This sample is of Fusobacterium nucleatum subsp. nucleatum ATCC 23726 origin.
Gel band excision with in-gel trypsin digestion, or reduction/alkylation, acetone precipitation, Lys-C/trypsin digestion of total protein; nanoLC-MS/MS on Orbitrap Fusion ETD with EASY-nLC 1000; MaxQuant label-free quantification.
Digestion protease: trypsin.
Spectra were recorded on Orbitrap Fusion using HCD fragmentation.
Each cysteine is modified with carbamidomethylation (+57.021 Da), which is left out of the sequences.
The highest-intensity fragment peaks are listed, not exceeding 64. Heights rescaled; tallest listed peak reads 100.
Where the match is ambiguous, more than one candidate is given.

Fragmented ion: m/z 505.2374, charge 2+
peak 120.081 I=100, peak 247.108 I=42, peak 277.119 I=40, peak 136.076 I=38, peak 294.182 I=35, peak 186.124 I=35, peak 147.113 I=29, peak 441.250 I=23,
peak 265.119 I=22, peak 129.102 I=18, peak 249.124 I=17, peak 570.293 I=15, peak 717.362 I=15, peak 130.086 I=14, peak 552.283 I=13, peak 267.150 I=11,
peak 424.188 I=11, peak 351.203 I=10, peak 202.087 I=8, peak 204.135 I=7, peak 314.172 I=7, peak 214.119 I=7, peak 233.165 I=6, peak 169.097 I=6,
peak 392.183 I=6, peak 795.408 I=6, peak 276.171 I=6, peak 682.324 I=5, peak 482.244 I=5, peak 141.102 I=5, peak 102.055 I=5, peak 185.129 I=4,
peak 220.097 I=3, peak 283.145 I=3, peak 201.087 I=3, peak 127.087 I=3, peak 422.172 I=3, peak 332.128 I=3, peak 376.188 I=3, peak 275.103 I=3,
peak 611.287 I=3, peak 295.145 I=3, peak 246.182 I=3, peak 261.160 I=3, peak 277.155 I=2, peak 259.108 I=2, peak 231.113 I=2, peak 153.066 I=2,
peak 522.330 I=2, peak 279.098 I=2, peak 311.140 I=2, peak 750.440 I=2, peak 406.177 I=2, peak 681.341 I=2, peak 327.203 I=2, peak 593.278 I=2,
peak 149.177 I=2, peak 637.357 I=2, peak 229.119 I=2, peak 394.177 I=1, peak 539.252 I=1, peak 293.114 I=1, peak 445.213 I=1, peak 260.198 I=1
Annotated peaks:
y1 +K	147.113
y2 +F	294.182
y3 +F	441.250
y4 +E	570.293
y5 +F	717.362
b2 +EY	293.114
y1-H2O	129.102
y1-NH3	130.086
y2-H2O	276.171
y2-NH3	277.155
y4-H2O	552.283
b2-H2O	275.103
b3-H2O	422.172
a1	102.055
a2	265.119
internal FE-CO	249.124
internal FE-H2O	259.108
internal FF-CO	267.150
internal FE	277.119
internal YF-CO	283.145
internal FF	295.145
internal YF	311.140
internal FEF-H2O	406.177
internal FEF	424.188
immonium F	120.081
immonium Y	136.076
Plausible peptides:
1. EYFEFFK [0.99]
PTMs: none; Formula: C52H64N8O13; Monoisotopic mass: 1008.4593 Da; Precursor error: +1.0 ppm; Share of listed intensity explained: 68%; Cleavages seen: 5 of 6; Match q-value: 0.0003; From protein: Creatinase (HMPREF0397_1178, D5RD93); Residues: 247-253; Measured neutral mass: 1008.460 Da